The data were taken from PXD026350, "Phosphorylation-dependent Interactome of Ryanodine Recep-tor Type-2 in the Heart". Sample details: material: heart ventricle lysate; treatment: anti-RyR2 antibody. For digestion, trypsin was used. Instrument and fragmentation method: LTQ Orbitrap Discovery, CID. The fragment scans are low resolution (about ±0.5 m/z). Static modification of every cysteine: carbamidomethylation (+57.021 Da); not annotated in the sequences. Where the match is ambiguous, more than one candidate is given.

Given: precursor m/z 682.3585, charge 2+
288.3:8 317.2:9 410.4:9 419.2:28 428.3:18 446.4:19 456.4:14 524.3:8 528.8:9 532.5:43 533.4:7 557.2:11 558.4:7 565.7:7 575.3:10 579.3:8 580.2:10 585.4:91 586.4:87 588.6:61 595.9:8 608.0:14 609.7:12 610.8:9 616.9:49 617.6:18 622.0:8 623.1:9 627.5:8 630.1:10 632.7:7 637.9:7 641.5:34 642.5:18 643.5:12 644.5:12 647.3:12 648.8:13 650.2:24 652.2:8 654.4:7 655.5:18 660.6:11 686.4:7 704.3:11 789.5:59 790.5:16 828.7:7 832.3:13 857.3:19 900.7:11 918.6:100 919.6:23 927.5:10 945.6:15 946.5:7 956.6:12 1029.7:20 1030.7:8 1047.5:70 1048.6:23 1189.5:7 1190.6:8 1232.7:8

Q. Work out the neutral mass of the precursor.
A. Evaluating 2 × (m/z − 1.00728) gives 1362.702 Da.

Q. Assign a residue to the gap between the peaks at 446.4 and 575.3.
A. The spacing of 128.9 matches glutamate (E), whose residue mass is 129.0.

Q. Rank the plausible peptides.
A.
1. MGKEEEKLMIR [firm, 99%]

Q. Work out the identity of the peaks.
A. [(918.6, "y7"), (1047.5, "y8"), (588.6, "y9^2"), (789.5, "y6"), (616.9, "y10^2"), (532.5, "y4"), (419.2, "y3"), (1048.6, "y8 iso1"), (919.6, "y7 iso1"), (1029.7, "y8-H2O"), (446.4, "b4"), (428.3, "b4-H2O"), (790.5, "y6 iso1"), (945.6, "b8"), (832.3, "b7"), (704.3, "b6"), (660.6, "y5"), (557.2, "b5-H2O"), (927.5, "b8-H2O"), (575.3, "b5"), (317.2, "b3"), (1030.7, "y8-H2O iso1"), (288.3, "y2"), (1232.7, "y10"), (524.3, "y8^2"), (1189.5, "b10"), (533.4, "y4 iso1"), (686.4, "b6-H2O"), (946.5, "b8 iso1")]